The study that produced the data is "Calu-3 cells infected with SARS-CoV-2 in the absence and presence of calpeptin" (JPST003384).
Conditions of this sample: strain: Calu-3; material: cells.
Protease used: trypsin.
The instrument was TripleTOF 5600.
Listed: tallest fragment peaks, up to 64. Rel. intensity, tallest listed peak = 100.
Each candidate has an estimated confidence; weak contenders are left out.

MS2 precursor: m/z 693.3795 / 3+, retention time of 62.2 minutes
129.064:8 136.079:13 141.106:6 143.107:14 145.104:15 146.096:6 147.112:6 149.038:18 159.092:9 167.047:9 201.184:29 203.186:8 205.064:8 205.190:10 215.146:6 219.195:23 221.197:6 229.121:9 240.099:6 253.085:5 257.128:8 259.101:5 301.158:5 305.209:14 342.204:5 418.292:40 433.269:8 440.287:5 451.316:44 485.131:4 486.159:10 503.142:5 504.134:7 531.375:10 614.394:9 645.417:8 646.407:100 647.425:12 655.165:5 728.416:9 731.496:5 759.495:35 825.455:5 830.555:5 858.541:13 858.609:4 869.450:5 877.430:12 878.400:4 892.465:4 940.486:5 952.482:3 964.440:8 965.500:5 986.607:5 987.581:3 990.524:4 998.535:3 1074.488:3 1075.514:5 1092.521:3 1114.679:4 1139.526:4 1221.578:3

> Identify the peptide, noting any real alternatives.
1. (+304.21)-LLDLVQQSC(+45.99)NYK(+304.21) 99%

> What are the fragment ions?
tag ion: 305.209
b1: 418.292
y1: 451.316
b2: 531.375
b3: 646.407
y3: 728.416
a4: 731.496
b4: 759.495
y4: 877.430
y5: 964.440
b6: 986.607
y6-H2O: 1074.488
y6: 1092.521
b7: 1114.679

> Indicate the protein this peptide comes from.
NHP2-like protein 1 (SNU13, P55769), residues 22 to 33.